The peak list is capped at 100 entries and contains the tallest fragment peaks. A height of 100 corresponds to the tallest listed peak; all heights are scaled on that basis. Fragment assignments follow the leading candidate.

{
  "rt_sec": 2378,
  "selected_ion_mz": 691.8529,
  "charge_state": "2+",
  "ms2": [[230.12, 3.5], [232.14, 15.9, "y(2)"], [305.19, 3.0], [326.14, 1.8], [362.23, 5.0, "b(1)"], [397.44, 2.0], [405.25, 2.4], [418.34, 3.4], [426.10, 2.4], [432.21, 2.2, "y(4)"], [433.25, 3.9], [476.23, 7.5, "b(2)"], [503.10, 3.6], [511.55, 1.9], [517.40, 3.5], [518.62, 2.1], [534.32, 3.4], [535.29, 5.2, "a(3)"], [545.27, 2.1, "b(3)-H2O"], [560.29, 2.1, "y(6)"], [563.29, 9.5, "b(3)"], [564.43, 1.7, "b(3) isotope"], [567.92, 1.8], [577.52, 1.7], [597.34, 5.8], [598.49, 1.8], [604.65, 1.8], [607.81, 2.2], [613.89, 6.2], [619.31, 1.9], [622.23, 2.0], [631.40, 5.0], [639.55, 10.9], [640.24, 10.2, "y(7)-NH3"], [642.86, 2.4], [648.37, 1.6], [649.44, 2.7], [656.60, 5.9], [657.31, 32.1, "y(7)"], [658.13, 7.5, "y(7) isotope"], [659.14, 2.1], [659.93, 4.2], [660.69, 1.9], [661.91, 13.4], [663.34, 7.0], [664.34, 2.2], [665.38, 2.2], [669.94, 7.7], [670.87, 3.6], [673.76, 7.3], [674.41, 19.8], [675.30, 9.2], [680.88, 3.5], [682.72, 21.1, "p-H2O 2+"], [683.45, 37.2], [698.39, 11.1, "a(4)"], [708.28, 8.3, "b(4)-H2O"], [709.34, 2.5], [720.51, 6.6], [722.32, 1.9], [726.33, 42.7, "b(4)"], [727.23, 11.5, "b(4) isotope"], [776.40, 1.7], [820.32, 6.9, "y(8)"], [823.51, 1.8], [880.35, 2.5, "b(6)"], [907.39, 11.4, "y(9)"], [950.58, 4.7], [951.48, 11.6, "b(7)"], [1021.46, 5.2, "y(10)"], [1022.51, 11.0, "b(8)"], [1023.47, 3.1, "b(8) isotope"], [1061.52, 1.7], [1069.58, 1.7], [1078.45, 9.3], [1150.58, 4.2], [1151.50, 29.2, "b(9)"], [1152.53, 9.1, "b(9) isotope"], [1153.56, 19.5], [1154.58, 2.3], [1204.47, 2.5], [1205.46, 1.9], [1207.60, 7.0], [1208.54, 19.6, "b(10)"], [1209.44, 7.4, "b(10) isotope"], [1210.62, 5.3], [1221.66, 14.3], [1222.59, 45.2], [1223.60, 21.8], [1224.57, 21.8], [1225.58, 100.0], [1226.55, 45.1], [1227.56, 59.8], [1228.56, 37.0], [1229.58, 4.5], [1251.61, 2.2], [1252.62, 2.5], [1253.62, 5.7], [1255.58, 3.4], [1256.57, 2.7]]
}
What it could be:
  (+304.21)-GNSYPGAAEGR: almost certain
Formula: C52[13C]7H92N16[15N]2O20; Share of listed intensity explained: 32%; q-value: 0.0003; Stretches of unproven order: none

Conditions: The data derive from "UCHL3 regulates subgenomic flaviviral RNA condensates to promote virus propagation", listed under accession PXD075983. The sample derives from Homo sapiens. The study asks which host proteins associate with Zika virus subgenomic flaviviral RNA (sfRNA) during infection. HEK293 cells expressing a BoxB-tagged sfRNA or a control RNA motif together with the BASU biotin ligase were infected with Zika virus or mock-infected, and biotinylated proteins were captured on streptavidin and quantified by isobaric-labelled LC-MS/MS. Conditions of this sample: strain: HEK293; material: streptavidin pulldown of cell lysate; extract: biotinylated proteins (BASU proximity labelling, streptavidin enrichment); mixed conditions: ZIKV sfRNA-BoxB or control RNA motif, Zika virus or mock infection. The protease used was trypsin. Instrument: Q Exactive HF, CID. Expect fragment mass errors of up to 0.5 m/z.